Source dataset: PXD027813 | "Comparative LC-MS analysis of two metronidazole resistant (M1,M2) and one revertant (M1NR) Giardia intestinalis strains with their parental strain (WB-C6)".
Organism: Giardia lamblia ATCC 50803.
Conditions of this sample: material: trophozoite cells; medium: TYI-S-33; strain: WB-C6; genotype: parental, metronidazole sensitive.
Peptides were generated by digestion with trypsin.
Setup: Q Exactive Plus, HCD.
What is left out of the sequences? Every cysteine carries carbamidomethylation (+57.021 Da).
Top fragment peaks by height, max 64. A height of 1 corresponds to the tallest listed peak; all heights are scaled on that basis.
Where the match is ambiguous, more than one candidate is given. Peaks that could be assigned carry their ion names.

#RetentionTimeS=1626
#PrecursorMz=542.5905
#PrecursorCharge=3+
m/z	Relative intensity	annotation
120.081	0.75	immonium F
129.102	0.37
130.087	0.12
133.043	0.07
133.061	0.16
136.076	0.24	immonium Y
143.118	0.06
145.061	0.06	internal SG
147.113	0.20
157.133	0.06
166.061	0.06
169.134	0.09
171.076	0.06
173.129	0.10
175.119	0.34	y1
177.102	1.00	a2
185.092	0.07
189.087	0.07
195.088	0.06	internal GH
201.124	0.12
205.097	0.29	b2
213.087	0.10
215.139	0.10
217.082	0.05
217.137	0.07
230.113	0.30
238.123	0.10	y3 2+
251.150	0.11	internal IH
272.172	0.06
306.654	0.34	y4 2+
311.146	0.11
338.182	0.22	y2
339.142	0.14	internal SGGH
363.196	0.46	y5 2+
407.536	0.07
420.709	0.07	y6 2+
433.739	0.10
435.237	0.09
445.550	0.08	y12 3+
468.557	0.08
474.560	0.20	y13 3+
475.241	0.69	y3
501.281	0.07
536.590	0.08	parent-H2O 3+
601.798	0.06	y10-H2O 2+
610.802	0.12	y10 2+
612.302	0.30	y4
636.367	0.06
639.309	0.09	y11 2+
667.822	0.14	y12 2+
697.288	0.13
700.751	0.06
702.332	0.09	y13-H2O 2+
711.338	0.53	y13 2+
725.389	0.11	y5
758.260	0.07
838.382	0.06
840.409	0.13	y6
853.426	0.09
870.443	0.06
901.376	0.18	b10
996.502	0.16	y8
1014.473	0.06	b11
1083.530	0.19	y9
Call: GFSGGHSGVDIHHYR
Probability correct: 99%
Mods: none
Molecular formula: C71H100N24O21
Error: +0.1 ppm
Cleavages seen: 12 of 14
Protein: Aminoacyl-histidine dipeptidase (GL50803_0015832, A0A644FAV9)
Observed mass: 1624.750 Da